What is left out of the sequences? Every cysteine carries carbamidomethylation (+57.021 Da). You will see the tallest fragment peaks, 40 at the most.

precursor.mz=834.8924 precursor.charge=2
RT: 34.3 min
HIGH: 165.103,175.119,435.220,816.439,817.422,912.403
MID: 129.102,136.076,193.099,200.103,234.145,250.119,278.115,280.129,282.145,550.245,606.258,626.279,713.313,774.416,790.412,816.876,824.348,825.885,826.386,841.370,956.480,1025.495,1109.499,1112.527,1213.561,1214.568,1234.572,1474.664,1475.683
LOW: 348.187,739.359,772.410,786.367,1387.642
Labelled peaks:
- y8, 912.403
- y4, 435.220
- p-NH3++, 826.386
- y6, 713.313
- y2, 234.145
- y5, 550.245
- y7, 841.370
- y10, 1112.527
- p-H2O++, 825.885
- b12, 1234.572
- y14, 1474.664
- y11 M+1, 1214.568
- b10, 956.480
- y7-NH3, 824.348
- y9, 1025.495
- y11, 1213.561
- imm(Y), 136.076
- int(AQ), 200.103
- b3, 282.145
- b7-H2O, 626.279
- y1-H2O, 129.102
- y15++, 786.367
- y3, 348.187
- y13, 1387.642
- b8-H2O, 739.359
Candidate: PPSSSTSLAQYDSNSK
Confidence in the match: 99%
Molecular formula: C69H109N19O29
Calculated mass: 1667.7639 Da
Precursor mass error: +3.8 ppm
Explained intensity: 54%
Bond coverage: 13 of 15
Taxon: Homo sapiens
Precursor neutral mass: 1667.770 Da
Residues the ladder does not order: S15-K16

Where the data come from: The sample was sourced from Homo sapiens. Fragmentation = HCD.